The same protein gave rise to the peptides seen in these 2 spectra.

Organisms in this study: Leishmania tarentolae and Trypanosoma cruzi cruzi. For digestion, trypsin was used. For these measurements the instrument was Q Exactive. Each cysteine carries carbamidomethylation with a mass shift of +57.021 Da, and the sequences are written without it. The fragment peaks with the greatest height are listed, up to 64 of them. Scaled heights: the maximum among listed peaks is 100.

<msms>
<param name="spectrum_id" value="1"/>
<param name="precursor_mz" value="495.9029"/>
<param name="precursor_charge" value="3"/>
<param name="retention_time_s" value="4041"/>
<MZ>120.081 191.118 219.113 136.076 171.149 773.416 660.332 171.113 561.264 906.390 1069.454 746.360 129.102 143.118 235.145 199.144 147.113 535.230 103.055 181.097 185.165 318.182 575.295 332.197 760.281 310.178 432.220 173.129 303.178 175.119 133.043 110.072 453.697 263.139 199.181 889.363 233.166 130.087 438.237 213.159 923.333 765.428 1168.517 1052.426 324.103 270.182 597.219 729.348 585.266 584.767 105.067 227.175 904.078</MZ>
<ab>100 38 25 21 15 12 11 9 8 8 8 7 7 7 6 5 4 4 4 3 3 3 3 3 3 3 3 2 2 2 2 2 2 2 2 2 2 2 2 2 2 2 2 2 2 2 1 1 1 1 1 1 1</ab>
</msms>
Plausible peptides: {"FAVVYCGNHQYK": "99%"}
Peak identities:
  147.113 y1 +K
  310.178 y2 +Y
  438.237 y3 +Q
  575.295 y4 +H
  746.360 y6 +GN
  906.390 y7 +C
  453.697 y7 2+
  1069.454 y8 +Y
  535.230 y8 2+
  1168.517 y9 +V
  584.767 y9 2+
  219.113 b2 +FA
  318.182 b3 +V
  129.102 y1-H2O
  130.087 y1-NH3
  889.363 y7-NH3
  1052.426 y8-NH3
  191.118 a2
  143.118 int AV-CO
  171.113 int AV
  171.149 int VV-CO
  199.144 int VV
  235.145 int VY-CO
  263.139 int VY
  270.182 int AVV
  324.103 int YC
  110.072 imm(H)
  120.081 imm(F)
  133.043 imm(C(cam))
  136.076 imm(Y)
  585.266 y9 2+ 13C

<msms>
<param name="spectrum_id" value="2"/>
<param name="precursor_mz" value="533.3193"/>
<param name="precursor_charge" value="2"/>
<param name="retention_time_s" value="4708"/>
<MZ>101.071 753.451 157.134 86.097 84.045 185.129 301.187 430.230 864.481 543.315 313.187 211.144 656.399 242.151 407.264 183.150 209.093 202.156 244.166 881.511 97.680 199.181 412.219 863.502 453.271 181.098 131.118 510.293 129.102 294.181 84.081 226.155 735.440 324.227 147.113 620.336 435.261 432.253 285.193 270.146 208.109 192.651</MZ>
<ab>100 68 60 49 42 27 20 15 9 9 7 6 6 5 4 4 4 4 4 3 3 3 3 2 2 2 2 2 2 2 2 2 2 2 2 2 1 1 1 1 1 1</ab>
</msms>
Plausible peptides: {"ALQPLIEGPK": "99%"}
Peak identities:
  147.113 y1 +K
  244.166 y2 +P
  301.187 y3 +G
  430.230 y4 +E
  543.315 y5 +I
  656.399 y6 +L
  753.451 y7 +P
  881.511 y8 +Q
  185.129 b2 +AL
  313.187 b3 +Q
  129.102 y1-H2O
  226.155 y2-H2O
  412.219 y4-H2O
  735.440 y7-H2O
  863.502 y8-H2O
  864.481 y8-NH3
  432.253 y8-H2O 2+
  157.134 a2
  285.193 a3
  183.150 int PL-CO
  211.144 int PL
  242.151 int LQ
  324.227 int PLI
  453.271 int PLIE
  510.293 int PLIEG
  84.045 imm(E-H2O)
  84.081 imm(K-NH3)
  86.097 imm(L/I)
  101.071 imm(Q)

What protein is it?
Large ribosomal subunit protein bL21m (LtaPh_1407700, A0A640KH80, Leishmania tarentolae).

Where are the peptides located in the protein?
ALQPLIEGPK (12-21), FAVVYCGNHQYK (22-33).

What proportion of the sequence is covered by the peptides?
Coverage = 22/186 residues = 12%.